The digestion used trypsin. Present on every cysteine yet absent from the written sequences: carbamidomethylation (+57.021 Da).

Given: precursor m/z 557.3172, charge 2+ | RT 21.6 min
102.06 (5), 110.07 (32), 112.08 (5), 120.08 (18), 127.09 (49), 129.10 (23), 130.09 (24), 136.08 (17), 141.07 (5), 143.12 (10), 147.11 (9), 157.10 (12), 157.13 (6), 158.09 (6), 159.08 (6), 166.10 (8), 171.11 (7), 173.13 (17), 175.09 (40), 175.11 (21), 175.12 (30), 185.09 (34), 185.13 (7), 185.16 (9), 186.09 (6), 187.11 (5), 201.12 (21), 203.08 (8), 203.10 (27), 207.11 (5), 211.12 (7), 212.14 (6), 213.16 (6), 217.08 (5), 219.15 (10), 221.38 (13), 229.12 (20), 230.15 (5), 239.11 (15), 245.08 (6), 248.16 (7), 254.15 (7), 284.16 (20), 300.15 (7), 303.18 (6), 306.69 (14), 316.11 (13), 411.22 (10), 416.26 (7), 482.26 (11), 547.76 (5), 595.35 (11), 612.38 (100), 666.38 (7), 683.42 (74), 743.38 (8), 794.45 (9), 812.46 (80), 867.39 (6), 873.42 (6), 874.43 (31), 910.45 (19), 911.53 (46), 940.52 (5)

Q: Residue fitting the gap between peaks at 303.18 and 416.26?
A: The match is leucine or isoleucine (L/I): gap 113.08, residue mass 113.08.

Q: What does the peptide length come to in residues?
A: 10 residues.

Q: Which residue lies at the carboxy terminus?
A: Arginine, written R.

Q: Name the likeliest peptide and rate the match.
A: TTVEAPVLQR - 99%

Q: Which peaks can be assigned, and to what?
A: imm(E) (102.06); y1-NH3 (158.09); internal TV-CO (173.13); a2 (175.11); y1 (175.12); b2-H2O (185.09); internal VL-CO (185.16); internal TV (201.12); b2 (203.10); internal VL (213.16); internal VE (229.12); b3-H2O (284.16); internal VEA (300.15); y2 (303.18); y5 2+ (306.69); y3 (416.26); y5 (612.38); y6 (683.42); y7-H2O (794.45); y7 (812.46); y8 (911.53)

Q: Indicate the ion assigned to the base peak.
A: The peak at m/z 612.38 is y5: the last 5 residues (PVLQR), charge 1+.

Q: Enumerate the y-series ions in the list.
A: y1, y2, y3, y5, y6, y7 and y8.

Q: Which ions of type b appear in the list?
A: b2.